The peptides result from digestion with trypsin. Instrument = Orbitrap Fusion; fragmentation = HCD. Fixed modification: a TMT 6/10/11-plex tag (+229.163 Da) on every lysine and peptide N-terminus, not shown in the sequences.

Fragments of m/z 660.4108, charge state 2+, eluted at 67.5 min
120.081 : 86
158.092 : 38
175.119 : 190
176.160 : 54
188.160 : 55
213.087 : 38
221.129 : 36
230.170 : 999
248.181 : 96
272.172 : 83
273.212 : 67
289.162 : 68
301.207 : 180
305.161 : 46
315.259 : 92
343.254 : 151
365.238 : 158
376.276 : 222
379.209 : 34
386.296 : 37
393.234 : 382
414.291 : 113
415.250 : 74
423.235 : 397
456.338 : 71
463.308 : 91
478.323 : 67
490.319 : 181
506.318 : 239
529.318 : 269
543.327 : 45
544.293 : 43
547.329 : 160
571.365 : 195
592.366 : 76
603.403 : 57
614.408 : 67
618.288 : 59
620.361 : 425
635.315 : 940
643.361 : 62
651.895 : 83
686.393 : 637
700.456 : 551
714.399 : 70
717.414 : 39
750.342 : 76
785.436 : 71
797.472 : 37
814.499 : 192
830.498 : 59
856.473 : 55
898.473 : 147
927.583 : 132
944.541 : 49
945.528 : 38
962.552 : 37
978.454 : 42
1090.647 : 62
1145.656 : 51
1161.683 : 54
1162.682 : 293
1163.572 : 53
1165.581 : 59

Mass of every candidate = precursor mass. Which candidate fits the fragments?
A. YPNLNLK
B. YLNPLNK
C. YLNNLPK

Candidate B.

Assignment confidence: almost certain, 99%
Ion assignments:
230.170	whole tag
700.456	y4
620.361	b3
393.234	b1
506.318	b2
376.276	y1
814.499	y5
490.319	y2
365.238	a1
927.583	y6
651.895	prec-17^2+
592.366	a3
478.323	a2
830.498	b5
603.403	y3
944.541	b6
717.414	b4
797.472	y5-17